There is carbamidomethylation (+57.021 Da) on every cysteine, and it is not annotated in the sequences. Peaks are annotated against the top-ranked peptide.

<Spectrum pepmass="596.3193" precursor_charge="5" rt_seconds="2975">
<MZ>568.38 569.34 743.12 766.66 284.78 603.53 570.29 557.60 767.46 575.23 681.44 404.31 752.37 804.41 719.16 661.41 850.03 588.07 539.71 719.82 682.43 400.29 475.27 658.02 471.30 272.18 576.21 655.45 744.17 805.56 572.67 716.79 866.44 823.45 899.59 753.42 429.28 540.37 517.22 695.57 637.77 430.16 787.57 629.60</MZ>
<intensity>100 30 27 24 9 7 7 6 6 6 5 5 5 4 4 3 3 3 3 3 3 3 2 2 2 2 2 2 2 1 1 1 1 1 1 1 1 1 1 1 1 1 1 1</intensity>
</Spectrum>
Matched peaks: 284.78 -> y5^2; 400.29 -> y3; 471.30 -> y4; 568.38 -> y5; 569.34 -> y5 iso1; 681.44 -> y6; 682.43 -> y6 iso1; 743.12 -> b22^3; 766.66 -> b23^3
Leading candidate: ASAPRPAVDHRPSDAELAEIAAALPAQPR
Reliability: 0.90
Monoisotopic mass: 2976.5530 Da
Precursor mass error: +2.4 ppm
Bonds covered: 5 of 28
Protein: Phenylalanine--tRNA ligase beta subunit (pheT, A0A9X5LWX0)
Position in protein: 616-644

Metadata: The sample was prepared from Cutibacterium granulosum DSM 20700. enzyme=trypsin. Fragmentation by CID; spectra measured on Orbitrap Fusion Lumos. Fragment m/z values are accurate only to about 0.5.